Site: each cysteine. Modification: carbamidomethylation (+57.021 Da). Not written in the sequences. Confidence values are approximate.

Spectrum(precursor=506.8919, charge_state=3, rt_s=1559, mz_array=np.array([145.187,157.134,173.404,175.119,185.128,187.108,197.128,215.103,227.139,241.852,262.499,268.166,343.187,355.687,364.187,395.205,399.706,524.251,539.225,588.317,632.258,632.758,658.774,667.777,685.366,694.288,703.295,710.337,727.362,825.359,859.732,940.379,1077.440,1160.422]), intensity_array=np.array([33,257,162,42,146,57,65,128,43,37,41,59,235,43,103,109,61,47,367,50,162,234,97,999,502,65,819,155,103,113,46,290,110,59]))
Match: LAAGEHDDWEGYR
Estimated confidence: near certain, 99%
Other possibilities: none in contention
Chemical formula: C66H91N19O23
Error: +0.2 ppm
Share of listed intensity explained: 69%
Bonds covered: 10 of 12
From protein: Putative pyridoxine/pyridoxamine 5'-phosphate oxidase (FEAC_14670, A0A0D8FV59)
Observed mass: 1517.654 Da
Ions assigned: a_2 157.134; y_1 175.119; b_2 185.128; y_3 395.205; y_4 524.251; y_8++ 539.225; y_10++ 632.258; y_10++ isotope 632.758; y_11-H2O++ 658.774; y_11++ 667.777; y_12-H2O++ 694.288; y_12++ 703.295; y_5 710.337; y_6 825.359; y_7 940.379; y_8 1077.440

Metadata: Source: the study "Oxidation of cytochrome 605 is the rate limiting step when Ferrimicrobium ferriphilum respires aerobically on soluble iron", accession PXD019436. Material from Ferrimicrobium acidiphilum DSM 19497 was analysed. The sample: strain: DSM 19497; material: cells. Proteolysis was carried out with trypsin. Precursors were fragmented using HCD; instrument: Orbitrap Fusion.